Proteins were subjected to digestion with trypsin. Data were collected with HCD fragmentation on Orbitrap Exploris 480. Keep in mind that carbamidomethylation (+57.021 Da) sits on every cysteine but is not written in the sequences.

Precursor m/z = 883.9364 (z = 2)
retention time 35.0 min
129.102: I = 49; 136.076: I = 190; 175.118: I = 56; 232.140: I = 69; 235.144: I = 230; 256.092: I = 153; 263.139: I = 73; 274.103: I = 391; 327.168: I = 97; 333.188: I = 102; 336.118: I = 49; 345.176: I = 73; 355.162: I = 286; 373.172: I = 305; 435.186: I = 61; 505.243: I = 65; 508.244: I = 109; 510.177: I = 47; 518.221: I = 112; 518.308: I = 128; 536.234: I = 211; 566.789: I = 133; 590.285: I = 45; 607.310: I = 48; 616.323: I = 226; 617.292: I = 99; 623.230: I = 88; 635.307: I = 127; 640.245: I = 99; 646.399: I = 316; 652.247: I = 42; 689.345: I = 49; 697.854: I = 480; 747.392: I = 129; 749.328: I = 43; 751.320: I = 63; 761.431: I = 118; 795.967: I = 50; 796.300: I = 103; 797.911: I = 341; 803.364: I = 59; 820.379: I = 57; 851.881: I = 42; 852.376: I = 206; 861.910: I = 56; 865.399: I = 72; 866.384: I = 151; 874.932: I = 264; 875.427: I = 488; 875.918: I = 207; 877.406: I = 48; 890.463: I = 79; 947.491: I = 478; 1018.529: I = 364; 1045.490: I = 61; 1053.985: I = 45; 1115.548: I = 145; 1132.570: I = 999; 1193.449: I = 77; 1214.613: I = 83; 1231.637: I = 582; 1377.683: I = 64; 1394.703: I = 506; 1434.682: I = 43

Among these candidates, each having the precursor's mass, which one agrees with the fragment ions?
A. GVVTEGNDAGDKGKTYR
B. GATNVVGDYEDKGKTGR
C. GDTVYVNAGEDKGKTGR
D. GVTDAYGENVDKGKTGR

(C)
Per candidate, the matched b and y ions number 1 for A, 9 for B, 24 for C and 10 for D.

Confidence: 99%
Ions assigned:
y1 +R: 175.118
y2 +G: 232.140
y3 +T: 333.188
y5 +GK: 518.308
y6 +K: 646.399
y7 +D: 761.431
y8 +E: 890.463
y9 +G: 947.491
y10 +A: 1018.529
y11 +N: 1132.570
y11^2: 566.789
y12 +V: 1231.637
y12^2: 616.323
y13 +Y: 1394.703
y13^2: 697.854
y14^2 +V: 747.392
y15^2 +T: 797.911
b3 +GDT: 274.103
b4 +V: 373.172
b5 +Y: 536.234
b6 +V: 635.307
b8 +NA: 820.379
b9 +G: 877.406
b14: 1434.682
y11-NH3: 1115.548
y12-NH3: 1214.613
y13-NH3: 1377.683
y13-NH3^2: 689.345
b3-H2O: 256.092
b4-H2O: 355.162
b5-H2O: 518.221
b6-H2O: 617.292
b8-NH3: 803.364
a4: 345.176
a6: 607.310
prec-H2O^2: 874.932
prec-NH3^2: 875.427
internal-VY-CO: 235.144
internal-VY: 263.139
imm. Y: 136.076